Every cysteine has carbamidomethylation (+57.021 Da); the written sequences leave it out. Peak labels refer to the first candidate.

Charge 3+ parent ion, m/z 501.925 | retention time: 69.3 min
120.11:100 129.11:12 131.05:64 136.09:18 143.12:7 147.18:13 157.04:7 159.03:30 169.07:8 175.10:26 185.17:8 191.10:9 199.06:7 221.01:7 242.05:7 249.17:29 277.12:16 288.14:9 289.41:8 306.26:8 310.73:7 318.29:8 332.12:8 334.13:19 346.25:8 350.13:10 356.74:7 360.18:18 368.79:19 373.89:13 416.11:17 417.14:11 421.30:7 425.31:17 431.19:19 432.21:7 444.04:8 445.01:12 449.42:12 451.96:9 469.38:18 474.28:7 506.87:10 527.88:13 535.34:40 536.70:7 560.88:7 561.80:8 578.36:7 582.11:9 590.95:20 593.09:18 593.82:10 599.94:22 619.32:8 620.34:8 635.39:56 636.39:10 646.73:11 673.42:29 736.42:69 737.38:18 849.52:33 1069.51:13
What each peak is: 175.10 -> y1 +R | 360.18 -> y3 +GK | 431.19 -> y4 +A | 578.36 -> y5 +F | 635.39 -> y6 +G | 318.29 -> y6++ | 736.42 -> y7 +T | 368.79 -> y7++ | 849.52 -> y8 +L | 425.31 -> y8++ | 506.87 -> y9++ +Y | 1069.51 -> y10 +G | 535.34 -> y10++ | 599.94 -> y11++ +E | 673.42 -> y12++ +F | 449.42 -> y12+++ | 159.03 -> b2 +SA | 306.26 -> b3 +F | 157.04 -> y1-H2O | 590.95 -> y11-H2O++ | 288.14 -> b3-H2O | 474.28 -> b5-H2O | 131.05 -> a2 | 120.11 -> imm(F) | 136.09 -> imm(Y) | 432.21 -> y4 isotope | 636.39 -> y6 isotope | 737.38 -> y7 isotope
Potential peptides:
1. SAFEGYLTGFAGKR - very high
Modifications: none | Molecular formula: C69H102N18O20 | From protein: Aminopeptidase P family protein (N4G62_04405, A0ABU5LMW7) | Position in protein: 251-264 | Observed mass: 1502.753 Da

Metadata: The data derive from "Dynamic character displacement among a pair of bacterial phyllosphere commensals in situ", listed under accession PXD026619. The study covers Rhizobium sp. Leaf68 and Sphingomonas sp. Leaf257. Peptides were produced with trypsin as the protease. Spectra from Orbitrap Fusion, fragmentation method HCD. The fragment scans are low resolution (about ±0.5 m/z).